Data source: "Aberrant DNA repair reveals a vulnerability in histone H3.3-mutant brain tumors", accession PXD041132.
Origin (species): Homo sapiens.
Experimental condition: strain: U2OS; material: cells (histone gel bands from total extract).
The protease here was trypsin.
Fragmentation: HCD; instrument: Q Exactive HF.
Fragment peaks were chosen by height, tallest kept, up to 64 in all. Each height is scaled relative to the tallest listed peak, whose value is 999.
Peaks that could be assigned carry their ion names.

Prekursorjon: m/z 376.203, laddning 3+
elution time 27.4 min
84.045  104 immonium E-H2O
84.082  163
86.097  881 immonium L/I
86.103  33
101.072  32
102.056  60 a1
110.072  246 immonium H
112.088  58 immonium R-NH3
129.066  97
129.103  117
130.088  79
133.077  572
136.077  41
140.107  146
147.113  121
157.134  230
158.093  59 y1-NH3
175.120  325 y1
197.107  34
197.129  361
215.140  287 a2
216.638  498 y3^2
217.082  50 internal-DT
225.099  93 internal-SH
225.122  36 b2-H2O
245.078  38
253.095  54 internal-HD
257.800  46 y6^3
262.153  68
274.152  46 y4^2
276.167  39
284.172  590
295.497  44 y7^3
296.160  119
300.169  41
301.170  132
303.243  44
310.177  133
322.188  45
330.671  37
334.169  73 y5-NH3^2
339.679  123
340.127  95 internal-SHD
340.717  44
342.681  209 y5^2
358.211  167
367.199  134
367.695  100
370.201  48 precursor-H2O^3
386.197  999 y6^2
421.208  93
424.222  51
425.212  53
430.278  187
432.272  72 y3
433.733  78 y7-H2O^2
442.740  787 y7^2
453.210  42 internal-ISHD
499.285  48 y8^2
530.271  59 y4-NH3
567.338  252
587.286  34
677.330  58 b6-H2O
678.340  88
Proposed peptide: EIISHDTRR
Confidence: 99%
Elemental formula: C46H79N17O16 | Calculated monoisotopic mass: 1125.5891 Da | Explained intensity: 54% | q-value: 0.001 | Protein's organism: Homo sapiens | Residues whose order the peaks leave open: T7-R8